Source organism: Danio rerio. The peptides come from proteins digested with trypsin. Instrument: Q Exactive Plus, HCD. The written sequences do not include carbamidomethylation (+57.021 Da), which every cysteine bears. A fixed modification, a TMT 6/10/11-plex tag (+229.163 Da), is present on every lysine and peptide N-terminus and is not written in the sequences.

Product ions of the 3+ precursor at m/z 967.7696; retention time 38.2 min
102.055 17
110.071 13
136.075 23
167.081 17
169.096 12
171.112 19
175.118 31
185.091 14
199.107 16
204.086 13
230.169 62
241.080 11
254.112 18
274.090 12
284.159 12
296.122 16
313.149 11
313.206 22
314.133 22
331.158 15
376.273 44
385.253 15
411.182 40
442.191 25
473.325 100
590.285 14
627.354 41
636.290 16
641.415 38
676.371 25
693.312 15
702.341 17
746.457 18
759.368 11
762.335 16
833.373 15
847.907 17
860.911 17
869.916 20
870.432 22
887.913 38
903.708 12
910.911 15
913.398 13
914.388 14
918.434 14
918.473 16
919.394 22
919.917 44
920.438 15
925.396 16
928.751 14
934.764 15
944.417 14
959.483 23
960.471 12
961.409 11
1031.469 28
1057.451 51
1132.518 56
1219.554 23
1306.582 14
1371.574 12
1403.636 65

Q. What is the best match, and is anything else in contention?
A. T(+79.97)PQGSYNPTDQPSSPDEDFGSPLR 90%

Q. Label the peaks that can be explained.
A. imm(E) at 102.055, imm(Y) at 136.075, y1 at 175.118, cleaved tag at 230.169, int. PTD-H2O at 296.122, int. NPT at 313.149, int. PTD at 314.133, y3 at 385.253, b1 at 411.182, int. PTDQ at 442.191, b3 at 636.290, y6 at 676.371, b4 at 693.312, b5-H2O at 762.335, y8 at 920.438, b6-H2O at 925.396, b7 at 1057.451, y10 at 1132.518, y11 at 1219.554, y12 at 1306.582, y13 at 1403.636

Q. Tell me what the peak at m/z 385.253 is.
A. m/z: 385.253 | Ion: y3 | Description: the last 3 residues (PLR), charge 1+